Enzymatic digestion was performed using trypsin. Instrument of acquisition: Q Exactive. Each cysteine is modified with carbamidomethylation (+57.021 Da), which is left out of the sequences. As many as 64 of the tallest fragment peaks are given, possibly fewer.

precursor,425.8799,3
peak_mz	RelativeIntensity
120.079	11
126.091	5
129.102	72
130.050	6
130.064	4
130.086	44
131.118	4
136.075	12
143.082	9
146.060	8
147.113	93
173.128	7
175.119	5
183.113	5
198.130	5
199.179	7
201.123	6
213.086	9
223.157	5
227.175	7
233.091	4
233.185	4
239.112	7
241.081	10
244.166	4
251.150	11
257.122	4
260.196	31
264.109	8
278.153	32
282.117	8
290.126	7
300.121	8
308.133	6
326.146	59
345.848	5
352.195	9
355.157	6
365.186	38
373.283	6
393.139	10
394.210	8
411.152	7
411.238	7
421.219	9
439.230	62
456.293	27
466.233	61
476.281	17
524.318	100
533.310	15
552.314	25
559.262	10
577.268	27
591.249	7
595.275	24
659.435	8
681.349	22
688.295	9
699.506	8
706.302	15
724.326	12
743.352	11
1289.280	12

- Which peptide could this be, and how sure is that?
  STHLLEETSMK, 99%

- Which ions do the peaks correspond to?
  129.102 y1-H2O, 130.086 y1-NH3, 147.113 y1, 199.179 internal LL-CO, 223.157 internal HL-CO, 227.175 internal LL, 239.112 internal TH, 251.150 internal HL, 278.153 y2, 308.133 b3-H2O, 326.146 b3, 352.195 internal THL, 365.186 y3, 411.238 a4, 421.219 b4-H2O, 439.230 b4, 466.233 y4, 524.318 a5, 552.314 b5, 577.268 y5-H2O, 595.275 y5, 706.302 y6-H2O

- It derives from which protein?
  P-type sodium-transporting ATPase4 (ATP4, A0A143ZZK9), residues 662 to 672.

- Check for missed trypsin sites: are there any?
  No, none.